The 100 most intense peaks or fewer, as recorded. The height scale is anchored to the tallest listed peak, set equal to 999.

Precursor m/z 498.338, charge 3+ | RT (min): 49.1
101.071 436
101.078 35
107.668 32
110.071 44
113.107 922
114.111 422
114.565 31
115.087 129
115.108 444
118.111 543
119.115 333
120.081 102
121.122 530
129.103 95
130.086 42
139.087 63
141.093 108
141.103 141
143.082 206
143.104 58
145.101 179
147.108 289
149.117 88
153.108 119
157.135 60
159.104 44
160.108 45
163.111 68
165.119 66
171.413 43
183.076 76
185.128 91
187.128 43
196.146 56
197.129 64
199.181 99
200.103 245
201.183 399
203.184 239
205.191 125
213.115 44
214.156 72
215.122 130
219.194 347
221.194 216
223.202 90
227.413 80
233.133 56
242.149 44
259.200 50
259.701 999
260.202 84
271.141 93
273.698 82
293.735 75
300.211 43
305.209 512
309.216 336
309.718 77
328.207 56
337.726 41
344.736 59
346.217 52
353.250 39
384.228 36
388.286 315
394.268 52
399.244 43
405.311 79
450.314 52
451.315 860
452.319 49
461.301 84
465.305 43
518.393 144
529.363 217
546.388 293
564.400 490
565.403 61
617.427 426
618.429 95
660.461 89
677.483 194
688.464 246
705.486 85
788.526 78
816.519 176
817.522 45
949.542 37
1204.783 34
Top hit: K[iTRAQ8plex]LAAQLIK[iTRAQ8plex] - fair, 75% / [iTRAQ8plex]-KLAAQLIK[iTRAQ8plex] - speculative, 10%
Positional isomers that this scan does not fully resolve.
Neutral mass: 1491.992 Da
Peak annotations for the first candidate: immonium Q at 101.071 | tag reporter at 113.107 | tag reporter at 114.111 | tag reporter at 115.108 | tag reporter at 118.111 | tag reporter at 119.115 | tag reporter at 121.122 | internal-AAQ at 271.141 | b2(2+) at 273.698 | b3-H2O(2+) at 300.211 | tag ion at 305.209 | b3(2+) at 309.216 | b3(2+) M+1 at 309.718 | b4(2+) at 344.736 | a1 at 405.311 | y1 at 451.315 | y1 M+1 at 452.319 | b6(2+) at 465.305 | a2 at 518.393 | b2-NH3 at 529.363 | b2 at 546.388 | y2 at 564.400 | y2 M+1 at 565.403 | b3 at 617.427 | b3 M+1 at 618.429 | y3-NH3 at 660.461 | y3 at 677.483 | b4 at 688.464 | a5 at 788.526 | b5 at 816.519 | b5 M+1 at 817.522

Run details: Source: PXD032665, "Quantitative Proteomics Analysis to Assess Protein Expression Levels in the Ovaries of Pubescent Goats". The sample was prepared from Capra hircus. Recorded for this sample: strain: Anhui white goat; material: ovary; itraq mix: prepubertal and pubertal ovaries. Proteolysis was carried out with trypsin. For these measurements the instrument was Q Exactive HF.